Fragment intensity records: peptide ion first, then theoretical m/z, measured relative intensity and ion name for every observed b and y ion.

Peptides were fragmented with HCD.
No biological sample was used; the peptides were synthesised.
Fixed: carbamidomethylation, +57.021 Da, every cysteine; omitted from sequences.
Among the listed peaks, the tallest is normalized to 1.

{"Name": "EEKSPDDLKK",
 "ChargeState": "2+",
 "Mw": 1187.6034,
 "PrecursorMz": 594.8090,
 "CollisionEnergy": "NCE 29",
 "peak_list": {"147.113": [0.61, "y1"],"259.092": [0.54, "b2"],"275.208": [0.57, "y2"],"388.292": [0.20, "y3"],"465.766": [0.56, "y8^2"],"530.288": [0.35, "y9^2"],"801.326": [0.10, "b7"],"914.410": [0.03, "b8"],"930.525": [1.00, "y8"],"1042.505": [0.08, "b9"],"1059.568": [0.08, "y9"]}}

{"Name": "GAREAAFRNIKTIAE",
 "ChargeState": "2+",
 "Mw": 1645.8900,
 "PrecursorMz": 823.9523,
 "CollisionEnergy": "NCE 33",
 "peak_list": {"129.066": [0.07, "b2"],"148.060": [0.11, "y1"],"219.098": [0.25, "y2"],"285.167": [0.45, "b3"],"332.182": [0.03, "y3"],"414.210": [0.24, "b4"],"430.230": [0.12, "b8^2"],"433.229": [0.05, "y4"],"485.247": [0.05, "b5"],"487.252": [0.19, "b9^2"],"543.794": [0.11, "b10^2"],"556.284": [0.13, "b6"],"561.324": [0.17, "y5"],"607.841": [0.54, "b11^2"],"658.365": [0.26, "b12^2"],"674.408": [0.06, "y6"],"703.352": [0.14, "b7"],"714.907": [0.49, "b13^2"],"750.426": [1.00, "b14^2"],"759.923": [0.78, "y13^2"],"788.451": [0.07, "y7"],"795.442": [0.06, "y14^2"],"859.453": [0.13, "b8"],"944.552": [0.10, "y8"],"973.496": [0.04, "b9"],"1086.580": [0.30, "b10"],"1091.621": [0.08, "y9"],"1162.658": [0.08, "y10"],"1233.695": [0.25, "y11"],"1362.738": [0.27, "y12"]}}

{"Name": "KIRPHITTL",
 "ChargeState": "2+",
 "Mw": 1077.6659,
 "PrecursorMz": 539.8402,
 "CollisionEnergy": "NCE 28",
 "peak_list": {"132.102": [0.06, "y1"],"233.150": [0.46, "y2"],"242.186": [0.03, "b2"],"316.703": [0.07, "b5^2"],"334.197": [0.24, "y3"],"373.245": [0.41, "b6^2"],"398.287": [0.27, "b3"],"423.769": [1.00, "b7^2"],"447.281": [0.02, "y4"],"474.293": [0.81, "b8^2"],"475.793": [0.02, "y8^2"],"495.340": [0.03, "b4"],"632.399": [0.39, "b5"],"681.393": [0.19, "y6"],"745.483": [0.74, "b6"],"837.494": [0.14, "y7"],"846.531": [0.24, "b7"],"947.578": [0.02, "b8"],"950.578": [0.12, "y8"]}}

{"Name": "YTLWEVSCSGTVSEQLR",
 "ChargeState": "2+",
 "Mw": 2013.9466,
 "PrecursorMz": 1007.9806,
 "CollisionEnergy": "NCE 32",
 "peak_list": {"175.119": [0.10, "y1"],"265.118": [0.11, "b2"],"288.203": [0.05, "y2"],"378.202": [0.05, "b3"],"416.262": [0.11, "y3"],"545.304": [0.07, "y4"],"564.282": [0.07, "b4"],"632.336": [0.22, "y5"],"693.324": [0.09, "b5"],"731.405": [0.10, "y6"],"792.393": [0.04, "b6"],"832.452": [0.08, "y7"],"879.425": [0.02, "b7"],"889.474": [0.23, "y8"],"976.506": [0.30, "y9"],"1136.536": [0.32, "y10"],"1223.568": [1.00, "y11"],"1322.637": [0.52, "y12"],"1451.679": [0.39, "y13"],"1637.759": [0.12, "y14"],"1750.843": [0.03, "y15"]}}

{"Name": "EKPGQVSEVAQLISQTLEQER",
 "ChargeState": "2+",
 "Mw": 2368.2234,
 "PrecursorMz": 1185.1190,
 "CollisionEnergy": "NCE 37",
 "peak_list": {"175.119": [0.40, "y1"],"258.145": [0.13, "b2"],"304.162": [0.10, "y2"],"412.219": [0.05, "b4"],"432.220": [0.39, "y3"],"540.278": [0.11, "b5"],"561.263": [0.20, "y4"],"639.346": [0.07, "b6"],"674.347": [0.18, "y5"],"726.378": [0.03, "b7"],"775.394": [0.28, "y6"],"855.421": [0.05, "b8"],"903.453": [0.16, "y7"],"954.489": [0.05, "b9"],"990.485": [1.00, "y8"],"1025.526": [0.02, "b10"],"1056.550": [0.04, "y19^2"],"1103.569": [0.60, "y9"],"1120.598": [0.03, "y20^2"],"1216.653": [0.54, "y10"],"1266.669": [0.03, "b12"],"1344.712": [0.40, "y11"],"1415.749": [0.87, "y12"],"1514.817": [0.41, "y13"],"1643.860": [0.14, "y14"],"1730.892": [0.52, "y15"],"1829.960": [0.17, "y16"]}}

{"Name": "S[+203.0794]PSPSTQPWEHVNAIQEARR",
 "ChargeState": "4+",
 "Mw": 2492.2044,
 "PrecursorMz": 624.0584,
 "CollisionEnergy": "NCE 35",
 "peak_list": {"175.119": [0.17, "y1"],"528.799": [0.07, "y9^2"],"535.946": [0.11, "y13^3"],"597.329": [0.12, "y10^2"],"661.850": [0.08, "y11^2"],"673.677": [0.12, "y17^3"],"754.889": [0.07, "y12^2"],"803.416": [1.00, "y13^2"],"867.445": [0.10, "y14^2"],"917.969": [0.19, "y15^2"],"961.485": [0.25, "y16^2"],"1010.011": [0.49, "y17^2"],"1053.527": [0.26, "y18^2"]}}

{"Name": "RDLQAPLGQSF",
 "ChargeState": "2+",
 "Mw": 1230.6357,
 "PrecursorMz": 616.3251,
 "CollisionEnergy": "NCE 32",
 "peak_list": {"166.086": [0.37, "y1"],"253.118": [0.44, "y2"],"272.135": [0.04, "b2"],"292.661": [0.07, "b5^2"],"341.188": [0.16, "b6^2"],"381.177": [0.02, "y3"],"385.219": [0.04, "b3"],"397.730": [0.03, "b7^2"],"426.240": [0.03, "b8^2"],"438.198": [0.01, "y4"],"513.278": [0.29, "b4"],"533.786": [0.04, "b10^2"],"584.315": [1.00, "b5"],"648.335": [0.17, "y6"],"681.368": [0.04, "b6"],"719.372": [0.04, "y7"],"794.452": [0.45, "b7"],"851.473": [0.31, "b8"],"979.532": [0.34, "b9"],"1066.564": [0.04, "b10"]}}

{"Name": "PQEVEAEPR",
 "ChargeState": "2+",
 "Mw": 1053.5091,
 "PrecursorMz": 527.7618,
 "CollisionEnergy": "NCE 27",
 "peak_list": {"175.119": [0.04, "y1"],"226.119": [0.54, "b2"],"272.172": [0.30, "y2"],"355.161": [0.29, "b3"],"401.214": [0.05, "y3"],"454.230": [0.15, "b4"],"472.251": [0.17, "y4"],"479.235": [0.09, "y8^2"],"583.272": [0.08, "b5"],"601.294": [0.36, "y5"],"654.309": [0.03, "b6"],"700.362": [0.38, "y6"],"783.352": [0.08, "b7"],"829.405": [1.00, "y7"],"957.464": [0.21, "y8"]}}

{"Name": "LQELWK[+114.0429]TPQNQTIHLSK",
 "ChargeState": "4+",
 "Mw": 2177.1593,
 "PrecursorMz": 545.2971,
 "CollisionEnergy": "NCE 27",
 "peak_list": {"147.113": [0.11, "y1"],"234.145": [0.09, "y2"],"242.150": [0.34, "b2"],"347.229": [0.06, "y3"],"371.193": [0.17, "b3"],"389.216": [0.16, "y10^3"],"422.898": [0.03, "y11^3"],"456.751": [0.06, "b6^2"],"470.764": [0.05, "y8^2"],"484.277": [0.24, "b4"],"503.611": [0.05, "y12^3"],"507.274": [0.05, "b7^2"],"534.793": [0.07, "y9^2"],"565.637": [0.13, "y13^3"],"583.320": [1.00, "y10^2"],"597.372": [0.07, "y5"],"603.332": [0.06, "y14^3"],"633.844": [0.48, "y11^2"],"646.346": [0.11, "y15^3"],"670.356": [0.27, "b5"],"678.025": [0.06, "b16^3"],"689.032": [0.87, "y16^3"],"698.420": [0.15, "y6"],"754.913": [0.17, "y12^2"],"826.478": [0.07, "y7"],"847.952": [0.17, "y13^2"],"912.494": [0.06, "b6"],"940.521": [0.20, "y8"],"1013.541": [0.04, "b7"],"1165.632": [0.05, "y10"]}}

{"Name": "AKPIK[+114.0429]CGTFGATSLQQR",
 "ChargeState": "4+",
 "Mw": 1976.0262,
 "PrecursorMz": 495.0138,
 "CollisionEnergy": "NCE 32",
 "peak_list": {"175.119": [0.14, "y1"],"200.139": [0.31, "b2"],"272.664": [0.08, "y4^2"],"297.192": [0.01, "b3"],"303.178": [0.28, "y2"],"316.180": [0.02, "y5^2"],"366.704": [0.02, "y6^2"],"410.276": [0.04, "b4"],"431.236": [1.00, "y3"],"485.761": [0.02, "b8^2"],"544.320": [0.43, "y4"],"559.295": [0.03, "b9^2"],"587.805": [0.07, "b10^2"],"623.324": [0.07, "b11^2"],"631.352": [0.38, "y5"],"673.848": [0.03, "b12^2"],"717.364": [0.03, "b13^2"],"732.400": [0.14, "y6"],"803.437": [0.03, "y7"],"860.458": [0.06, "y8"],"1117.582": [0.02, "b9"],"1174.604": [0.01, "b10"]}}

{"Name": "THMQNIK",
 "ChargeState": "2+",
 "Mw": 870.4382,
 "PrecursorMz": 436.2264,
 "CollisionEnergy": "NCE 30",
 "peak_list": {"147.113": [0.38, "y1"],"239.114": [0.84, "b2"],"260.197": [0.05, "y2"],"370.154": [0.20, "b3"],"374.240": [0.16, "y3"],"385.703": [1.00, "y6^2"],"502.298": [0.08, "y4"],"612.256": [0.26, "b5"],"633.339": [0.94, "y5"],"725.340": [0.05, "b6"]}}

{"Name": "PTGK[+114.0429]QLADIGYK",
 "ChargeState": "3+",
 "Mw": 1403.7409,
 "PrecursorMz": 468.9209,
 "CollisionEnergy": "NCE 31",
 "peak_list": {"147.113": [0.18, "y1"],"199.108": [0.11, "b2"],"249.637": [0.05, "b4^2"],"256.129": [0.02, "b3"],"298.158": [0.01, "y5^2"],"310.176": [0.15, "y2"],"313.666": [0.14, "b5^2"],"367.198": [0.47, "y3"],"370.208": [0.09, "b6^2"],"390.219": [0.01, "y7^2"],"405.727": [0.01, "b7^2"],"454.248": [0.02, "y8^2"],"463.241": [0.05, "b8^2"],"480.282": [0.60, "y4"],"498.267": [0.09, "b4"],"575.317": [0.06, "y9^2"],"595.309": [0.72, "y5"],"603.828": [0.01, "y10^2"],"626.326": [0.30, "b5"],"654.351": [0.04, "y11^2"],"666.346": [1.00, "y6"],"739.410": [0.06, "b6"],"779.430": [0.40, "y7"],"810.447": [0.01, "b7"],"907.488": [0.08, "y8"],"925.474": [0.03, "b8"]}}

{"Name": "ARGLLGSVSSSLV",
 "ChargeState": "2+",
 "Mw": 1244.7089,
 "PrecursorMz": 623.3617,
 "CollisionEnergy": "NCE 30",
 "peak_list": {"118.086": [0.15, "y1"],"231.170": [0.49, "y2"],"318.202": [0.03, "y3"],"377.732": [0.37, "b8^2"],"398.251": [0.13, "b4"],"421.248": [0.68, "b9^2"],"492.266": [0.03, "y5"],"508.280": [0.06, "b11^2"],"511.335": [0.20, "b5"],"564.822": [0.04, "b12^2"],"568.357": [0.06, "b6"],"655.389": [0.32, "b7"],"754.457": [0.75, "b8"],"841.489": [0.29, "b9"],"928.521": [0.24, "b10"],"1015.553": [1.00, "b11"],"1128.637": [0.23, "b12"]}}